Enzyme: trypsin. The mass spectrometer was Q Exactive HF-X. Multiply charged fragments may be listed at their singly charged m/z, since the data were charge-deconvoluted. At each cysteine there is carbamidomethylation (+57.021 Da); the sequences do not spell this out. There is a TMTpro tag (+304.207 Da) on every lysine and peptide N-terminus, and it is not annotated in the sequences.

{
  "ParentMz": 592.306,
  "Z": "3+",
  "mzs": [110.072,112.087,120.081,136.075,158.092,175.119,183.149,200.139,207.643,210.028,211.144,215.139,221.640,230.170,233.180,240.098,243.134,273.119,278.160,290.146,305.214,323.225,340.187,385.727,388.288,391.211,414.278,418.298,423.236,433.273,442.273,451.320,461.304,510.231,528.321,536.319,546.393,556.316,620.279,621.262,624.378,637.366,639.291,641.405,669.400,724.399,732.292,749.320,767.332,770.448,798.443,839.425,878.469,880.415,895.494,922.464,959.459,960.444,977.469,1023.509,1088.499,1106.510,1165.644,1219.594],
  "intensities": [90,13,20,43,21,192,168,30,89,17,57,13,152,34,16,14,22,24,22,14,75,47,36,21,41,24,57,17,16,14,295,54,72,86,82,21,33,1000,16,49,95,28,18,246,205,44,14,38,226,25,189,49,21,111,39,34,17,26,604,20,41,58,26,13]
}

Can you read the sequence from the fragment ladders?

Charge 3+ and m/z 592.306 put the neutral mass of the precursor at 1773.896 Da.

From a start of water plus a proton (19.018), the y ions read from the C-terminal end:
y1 175.119: +156.101 = R
y2 290.146: +115.027 = D
y4 510.231: +220.085 = a gap (could be G + Y, in either order)
y6 767.332: +257.101 = a gap (could be A + W, or C(+57.02) + P, or E + Q, in either order)
y7 880.415: +113.083 = L/I
y8 977.469: +97.054 = P
y9 1106.510: +129.041 = E
y10 1219.594: +113.084 = L/I
From the last y ion to the whole peptide (MH+): 555.31 = a gap (could be H + N, after taking off the terminal +304.21, in either order)

b ladder from the N-terminus, baseline proton = 1.007:
b1 442.273: +441.266 = H with the terminal +304.21
b2 556.316: +114.043 = N
b3 669.400: +113.084 = L/I
b4 798.443: +129.043 = E
b5 895.494: +97.051 = P

Result: HNLEPL<gap 257.101><gap 220.085>DR, incomplete where a mass is shown. L = Leu or Ile.

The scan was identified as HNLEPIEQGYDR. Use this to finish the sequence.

EQ weighs 257.101, for the gap of 257.101.
GY weighs 220.085, for the gap of 220.085.
Its calculated mass is 1773.897 Da, and the precursor gives 1773.896.

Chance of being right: 99%
Annotation:
y1	175.119
y2	290.146
y4	510.231
y6	767.332
y7	880.415
y8	977.469
y9	1106.510
y10	1219.594
b1	442.273
b1²⁺	221.640
b2	556.316
b3	669.400
b4	798.443
b5	895.494
y1-NH3	158.092
y2-NH3	273.119
y5-H2O	620.279
y5-NH3	621.262
y6-H2O	749.320
y8-H2O	959.459
y8-NH3	960.444
y9-H2O	1088.499
b4-NH3²⁺	391.211
b5-NH3	878.469
a1	414.278
a2	528.321
a3	641.405
a4	770.448
internal-PI-CO	183.149
internal-PI	211.144
internal-LE-CO	215.139
internal-LE	243.134
internal-LEP	340.187
imm(H)	110.072
imm(R-NH3)	112.087
imm(Y)	136.075
intact tag	305.214